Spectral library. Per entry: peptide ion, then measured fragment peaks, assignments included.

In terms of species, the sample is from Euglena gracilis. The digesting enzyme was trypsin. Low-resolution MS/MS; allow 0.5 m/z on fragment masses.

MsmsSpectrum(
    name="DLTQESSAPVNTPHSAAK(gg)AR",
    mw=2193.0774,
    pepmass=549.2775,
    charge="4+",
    ions=[
    (326.12, 17),
    (394.17, 13),
    (412.19, 15),
    (441.89, 10),
    (454.88, 49, "y12+++"),
    (456.24, 12),
    (458.20, 12, "b4+"),
    (462.19, 10),
    (469.16, 14),
    (476.23, 32, "y8++"),
    (476.70, 12),
    (476.73, 11),
    (477.23, 10),
    (483.26, 13),
    (501.91, 9),
    (512.92, 11),
    (520.43, 10),
    (541.72, 11),
    (544.27, 16),
    (554.28, 9),
    (559.31, 13, "y4+"),
    (584.28, 20, "y10++"),
    (587.24, 22, "b5+"),
    (616.22, 19),
    (633.31, 12, "y11++"),
    (673.84, 17),
    (681.84, 100, "y12++"),
    (681.86, 16),
    (682.35, 89),
    (717.36, 21),
    (717.39, 29, "y6+"),
    (725.28, 11),
    (725.30, 10),
    (743.30, 14, "b7-H2O+"),
    (854.45, 14, "y7+"),
    (855.45, 10),
    (951.49, 11),
    (951.51, 15, "y8+"),
    (1052.56, 15, "y9+"),
    (1266.68, 15)
]
)
Match probability: 0.99

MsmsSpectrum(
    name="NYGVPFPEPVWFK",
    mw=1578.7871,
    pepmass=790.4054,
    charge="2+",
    ions=[
    (221.10, 3),
    (250.09, 9, "a2+"),
    (261.06, 7, "b2-NH3+"),
    (278.08, 46, "b2+"),
    (279.09, 8),
    (335.11, 90, "b3+"),
    (336.11, 17),
    (389.16, 6),
    (406.18, 29, "a4+"),
    (407.18, 5),
    (417.15, 4, "b4-NH3+"),
    (434.18, 44, "b4+"),
    (435.18, 11, "b4+ isotope"),
    (451.72, 3, "y7++"),
    (480.24, 6, "y3+"),
    (573.78, 17, "y9++"),
    (574.28, 6),
    (574.78, 6),
    (602.31, 8),
    (676.36, 14, "y5+"),
    (677.37, 5, "y5+ isotope"),
    (792.41, 5),
    (798.07, 3),
    (801.41, 4),
    (801.92, 6),
    (836.93, 7),
    (837.44, 10),
    (853.41, 4),
    (861.45, 3),
    (886.46, 6, "b8-H2O+"),
    (902.47, 41, "y7+"),
    (903.47, 16, "y7+ isotope"),
    (937.49, 4),
    (973.58, 5),
    (973.59, 5),
    (980.50, 5),
    (1146.60, 100, "y9+"),
    (1147.60, 82, "y9+ isotope"),
    (1148.61, 34),
    (1149.60, 3)
]
)
Match probability: 0.99